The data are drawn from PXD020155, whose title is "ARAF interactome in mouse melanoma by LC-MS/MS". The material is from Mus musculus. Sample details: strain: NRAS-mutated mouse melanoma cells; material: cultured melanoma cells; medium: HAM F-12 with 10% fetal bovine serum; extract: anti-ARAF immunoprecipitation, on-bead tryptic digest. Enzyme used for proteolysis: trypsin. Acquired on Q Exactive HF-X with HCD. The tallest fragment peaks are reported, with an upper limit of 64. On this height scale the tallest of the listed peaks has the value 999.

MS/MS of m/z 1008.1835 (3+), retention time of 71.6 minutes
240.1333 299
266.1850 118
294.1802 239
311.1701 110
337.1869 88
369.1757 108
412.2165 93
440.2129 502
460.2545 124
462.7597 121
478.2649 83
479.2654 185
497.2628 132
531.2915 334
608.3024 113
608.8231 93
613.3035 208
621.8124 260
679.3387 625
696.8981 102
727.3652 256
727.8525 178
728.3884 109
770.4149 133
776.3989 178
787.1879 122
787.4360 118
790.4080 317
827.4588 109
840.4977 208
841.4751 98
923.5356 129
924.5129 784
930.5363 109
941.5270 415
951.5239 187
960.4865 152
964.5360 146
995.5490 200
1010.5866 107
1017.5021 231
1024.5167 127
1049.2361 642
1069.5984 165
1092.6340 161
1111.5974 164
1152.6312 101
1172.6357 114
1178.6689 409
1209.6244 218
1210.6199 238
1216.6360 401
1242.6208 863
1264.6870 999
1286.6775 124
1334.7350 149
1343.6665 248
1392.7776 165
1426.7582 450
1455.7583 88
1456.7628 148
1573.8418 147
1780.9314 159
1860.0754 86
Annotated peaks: 412.2165 internal-PSNL; 613.3035 b5+; 621.8124 y11++; 679.3387 y5+; 727.3652 b13++; 776.3989 y6+; 960.4865 y8+; 1017.5021 y9+; 1024.5167 b9+; 1210.6199 b11+; 1242.6208 y11+; 1343.6665 y12+; 1456.7628 y13+; 1780.9314 b16+
Proposed peptide: RQQEAPSNLSVNELLTPQGPSPFTQQR
Chance of being right: 0.90
Error: +0.6 ppm
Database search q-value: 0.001
Source protein: Serine/threonine-protein kinase A-Raf (Araf, P04627)
Measured neutral mass: 3021.529 Da
Specificity: one end was not made by the enzyme
Stretches of unproven order: R1-A5, P6-L9, S10-V11, N12-E13, P17-Q18, P20-S21, F23-R27